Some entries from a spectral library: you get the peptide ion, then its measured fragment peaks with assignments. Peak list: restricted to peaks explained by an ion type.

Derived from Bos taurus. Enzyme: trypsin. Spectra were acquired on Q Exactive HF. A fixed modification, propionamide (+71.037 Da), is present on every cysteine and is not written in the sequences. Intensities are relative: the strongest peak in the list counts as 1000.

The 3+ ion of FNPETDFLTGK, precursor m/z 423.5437
88.040[156] "imm(D)"
120.081[1000] "imm(F)"
129.102[224] "y(1)-H2O"
130.087[132] "y(1)-NH3"
147.113[293] "y(1)"
186.124[107] "y(2)-H2O"
204.135[182] "y(2)"
212.104[65] "internal-NP"
227.103[127] "internal-PE"
245.092[72] "b(2)-NH3"
262.119[194] "b(2)"
305.182[380] "y(3)"
418.264[180] "y(4)"
443.177[227] "internal-PETD"
565.332[98] "y(5)"
Estimated probability: 99%

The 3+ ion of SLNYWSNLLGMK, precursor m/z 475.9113
104.053[162] "imm(M)"
129.102[367] "y(1)-H2O"
130.086[247] "y(1)-NH3"
136.076[380] "imm(Y)"
147.113[362] "y(1)"
159.091[436] "imm(W)"
173.128[1000] "a(2)"
201.123[265] "b(2)"
202.080[61] "internal-SN"
228.135[84] "internal-LN"
250.118[346] "internal-NY-CO"
278.113[174] "internal-NY"
278.152[134] "y(2)"
315.166[194] "b(3)"
335.174[498] "y(3)"
448.261[422] "y(4)"
561.344[137] "y(5)"
675.384[163] "y(6)"
745.394[130] "y(7)-NH3"
762.407[130] "y(7)"
948.486[66] "y(8)"
Estimated probability: 99%

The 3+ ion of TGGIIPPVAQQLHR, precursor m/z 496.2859
110.072[209] "imm(H)"
131.081[135] "a(2)"
141.066[55] "b(2)-H2O"
159.076[229] "b(2)"
175.120[235] "y(1)"
216.098[230] "b(3)"
228.134[135] "internal-GGI"
294.180[61] "internal-PPV"
301.187[187] "a(4)"
329.181[94] "b(4)"
341.220[67] "internal-GGII"
474.773[168] "y(8)++"
523.297[1000] "y(9)++"
752.413[221] "y(6)"
851.487[71] "y(7)"
948.527[241] "y(8)"
1045.592[167] "y(9)"
Estimated probability: 99%

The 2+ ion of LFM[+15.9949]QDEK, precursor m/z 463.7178
84.045[53] "imm(E-H2O)"
84.081[142] "imm(K-NH3)"
86.097[1000] "imm(L/I)"
101.071[70] "imm(Q)"
102.055[44] "imm(E)"
120.081[345] "imm(F)"
129.102[183] "y(1)-H2O"
130.086[91] "y(1)-NH3"
147.113[144] "y(1)"
233.164[364] "a(2)"
258.143[124] "y(2)-H2O"
261.159[92] "b(2)"
276.155[96] "y(2)"
390.181[28] "b(3)-H2O"
391.130[39] "internal-M[+15.9949]QD"
391.182[47] "y(3)"
407.175[78] "y(6)++"
502.209[33] "y(4)-NH3"
519.238[70] "y(4)"
538.195[33] "internal-FM[+15.9949]QD"
602.276[99] "y(5)-CH4SO"
666.274[189] "y(5)"
749.339[24] "y(6)-CH4SO"
813.341[84] "y(6)"
Estimated probability: 99%

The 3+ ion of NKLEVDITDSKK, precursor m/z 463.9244
102.055[111] "imm(E)"
129.102[902] "y(1)-H2O"
130.087[197] "y(1)-NH3"
147.113[480] "y(1)"
187.144[116] "internal-IT-CO"
197.129[49] "internal-IT-H2O"
198.124[72] "internal-SK-H2O"
215.103[80] "internal-VD"
215.139[166] "internal-IT"
216.135[176] "internal-SK"
226.118[180] "b(2)-NH3"
243.142[189] "b(2)"
275.209[87] "y(2)"
289.661[172] "y(5)++"
338.222[66] "b(3)-H2O"
346.201[132] "y(6)++"
350.188[68] "b(6)++"
356.227[97] "b(3)"
362.237[260] "y(3)"
477.267[410] "y(4)"
485.272[290] "b(4)"
574.317[72] "y(10)++"
578.314[1000] "y(5)"
584.335[116] "b(5)"
681.351[58] "b(6)-H2O"
682.334[118] "b(6)-NH3"
691.400[247] "y(6)"
699.367[604] "b(6)"
806.426[148] "y(7)"
812.441[51] "b(7)"
Estimated probability: 99%